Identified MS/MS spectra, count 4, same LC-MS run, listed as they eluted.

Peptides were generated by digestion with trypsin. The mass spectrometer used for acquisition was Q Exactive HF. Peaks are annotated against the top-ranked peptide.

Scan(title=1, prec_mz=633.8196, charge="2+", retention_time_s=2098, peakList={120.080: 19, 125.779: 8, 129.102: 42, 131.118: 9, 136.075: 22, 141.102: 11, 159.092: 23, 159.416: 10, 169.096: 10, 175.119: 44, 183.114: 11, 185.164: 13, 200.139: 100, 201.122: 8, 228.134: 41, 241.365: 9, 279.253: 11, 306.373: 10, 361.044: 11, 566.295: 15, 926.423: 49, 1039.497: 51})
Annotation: y1 +R = 175.119; y4 +YVE = 566.295; y8 = 926.423; y9 +L = 1039.497; b2 +NI = 228.134; a2 = 200.139; internal LS-18 = 183.114; internal LS = 201.122; imm. Y = 136.075
Assignment: NILSSADYVER (confidence 85%)
Modified residues: none
Error: -0.4 ppm
Backbone bonds with an ion: 4 of 10
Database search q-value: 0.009

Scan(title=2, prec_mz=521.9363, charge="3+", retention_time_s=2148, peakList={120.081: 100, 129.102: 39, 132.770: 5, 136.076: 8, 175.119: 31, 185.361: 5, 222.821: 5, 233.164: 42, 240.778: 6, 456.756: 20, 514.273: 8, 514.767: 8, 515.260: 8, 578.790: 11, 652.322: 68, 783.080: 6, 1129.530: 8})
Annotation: y1 +R = 175.119; y4 +PQD = 515.260; y7(2+) +QIR = 456.756; y8(2+) +D = 514.273; y9(2+) +E = 578.790; y10(2+) +F = 652.322; a2 = 233.164; imm. F = 120.081
Assignment: FIFEDQIRPQDR (confidence 95%)
Modified residues: none
Error: +1.9 ppm
Backbone bonds with an ion: 6 of 11
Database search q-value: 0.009

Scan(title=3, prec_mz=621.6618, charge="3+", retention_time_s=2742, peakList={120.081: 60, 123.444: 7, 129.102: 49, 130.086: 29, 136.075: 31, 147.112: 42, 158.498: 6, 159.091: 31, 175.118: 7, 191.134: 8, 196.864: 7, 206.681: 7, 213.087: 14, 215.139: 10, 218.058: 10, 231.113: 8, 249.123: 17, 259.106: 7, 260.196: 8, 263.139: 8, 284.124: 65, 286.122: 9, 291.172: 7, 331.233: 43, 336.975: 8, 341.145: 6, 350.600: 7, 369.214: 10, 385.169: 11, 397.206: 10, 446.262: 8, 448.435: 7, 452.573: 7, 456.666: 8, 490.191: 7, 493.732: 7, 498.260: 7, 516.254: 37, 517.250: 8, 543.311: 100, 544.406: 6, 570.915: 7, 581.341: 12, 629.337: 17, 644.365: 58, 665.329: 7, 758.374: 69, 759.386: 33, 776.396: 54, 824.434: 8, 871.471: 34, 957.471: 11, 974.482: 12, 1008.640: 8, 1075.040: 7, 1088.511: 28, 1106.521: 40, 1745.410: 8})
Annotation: y1 +K = 147.112; y2 +L = 260.196; y3 +A = 331.233; y4 +D = 446.262; y5 +P = 543.311; y6 +T = 644.365; y8 +NL = 871.471; y9 +C = 974.482; b6 = 776.396; b9 +ICN = 1106.521; y1-18 = 129.102; y1-17 = 130.086; y9-17 = 957.471; b2-18 = 259.106; b4-18 = 516.254; b4-17 = 517.250; b5-18 = 629.337; b6-18 = 758.374; b9-18 = 1088.511; a2 = 249.123; internal PD = 213.087; internal LT = 215.139; internal CN = 218.058; internal PDA = 284.124; internal TPDA = 385.169; internal PDAL = 397.206; imm. F = 120.081
Assignment: EFTRLEICNLTPDALK (confidence 99%)
Modified residues: none
Error: +1.5 ppm
Backbone bonds with an ion: 10 of 15
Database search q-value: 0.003

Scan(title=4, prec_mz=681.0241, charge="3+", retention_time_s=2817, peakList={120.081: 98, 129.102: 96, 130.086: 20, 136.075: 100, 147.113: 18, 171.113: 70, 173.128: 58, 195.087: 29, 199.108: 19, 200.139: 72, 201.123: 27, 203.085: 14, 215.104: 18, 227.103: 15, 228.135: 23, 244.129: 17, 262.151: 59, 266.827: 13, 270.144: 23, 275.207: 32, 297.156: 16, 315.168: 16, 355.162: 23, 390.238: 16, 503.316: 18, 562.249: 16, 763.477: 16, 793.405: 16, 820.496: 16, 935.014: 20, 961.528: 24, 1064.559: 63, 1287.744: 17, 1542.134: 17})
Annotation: y1 +K = 147.113; y2 +K = 275.207; y3 +D = 390.238; y4 +L = 503.316; y6 +FL = 763.477; y7 +G = 820.496; y9 +DE = 1064.559; b2 +LG = 171.113; b3 +G = 228.135; b4 +S = 315.168; y1-18 = 129.102; y1-17 = 130.086; b4-18 = 297.156; a3 = 200.139; internal SL-28 = 173.128; internal SL = 201.123; internal DK = 244.129; imm. F = 120.081; imm. Y = 136.075
Assignment: LGGSLADSYLDEGFLLDKK (confidence 98%)
Modified residues: none
Error: +4.4 ppm
Backbone bonds with an ion: 10 of 18
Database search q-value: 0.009